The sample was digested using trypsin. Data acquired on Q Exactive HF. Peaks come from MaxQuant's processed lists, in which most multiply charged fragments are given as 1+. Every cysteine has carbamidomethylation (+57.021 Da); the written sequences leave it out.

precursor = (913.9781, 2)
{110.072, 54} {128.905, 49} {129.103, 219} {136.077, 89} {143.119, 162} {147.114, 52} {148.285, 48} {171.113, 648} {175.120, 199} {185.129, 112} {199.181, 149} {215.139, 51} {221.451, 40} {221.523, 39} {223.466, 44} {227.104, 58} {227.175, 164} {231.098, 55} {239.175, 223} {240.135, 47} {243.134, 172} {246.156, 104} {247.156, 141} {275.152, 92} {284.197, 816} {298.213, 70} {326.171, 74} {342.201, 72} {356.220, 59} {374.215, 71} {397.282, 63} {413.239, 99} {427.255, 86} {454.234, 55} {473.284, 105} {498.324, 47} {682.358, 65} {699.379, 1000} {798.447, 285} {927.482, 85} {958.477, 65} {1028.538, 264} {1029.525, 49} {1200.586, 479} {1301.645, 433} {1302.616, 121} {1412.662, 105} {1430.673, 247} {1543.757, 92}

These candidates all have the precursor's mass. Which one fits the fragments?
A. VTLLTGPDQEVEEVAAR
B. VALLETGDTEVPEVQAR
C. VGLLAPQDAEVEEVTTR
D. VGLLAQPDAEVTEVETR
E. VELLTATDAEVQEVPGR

Answer: B, VALLETGDTEVPEVQAR. The number of matched b and y ions is 2 for A, 15 for B, 1 for C, 1 for D and 3 for E.

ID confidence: very high, 99%
Annotated peaks:
ion	m/z
y1	175.120
y2	246.156
y3	374.215
y4	473.284
y6	699.379
y7	798.447
y8	927.482
y9	1028.538
y11	1200.586
y12	1301.645
y13	1430.673
y14	1543.757
b2	171.113
b3	284.197
b4	397.282
y6-NH3	682.358
y13-H2O	1412.662
a2	143.119
AL internal	185.129
LL-CO internal	199.181
LE-CO internal	215.139
PE internal	227.104
LL internal	227.175
ET internal	231.098
LE internal	243.134
ALL internal	298.213
EVP internal	326.171
LLE internal	356.220
ALLE internal	427.255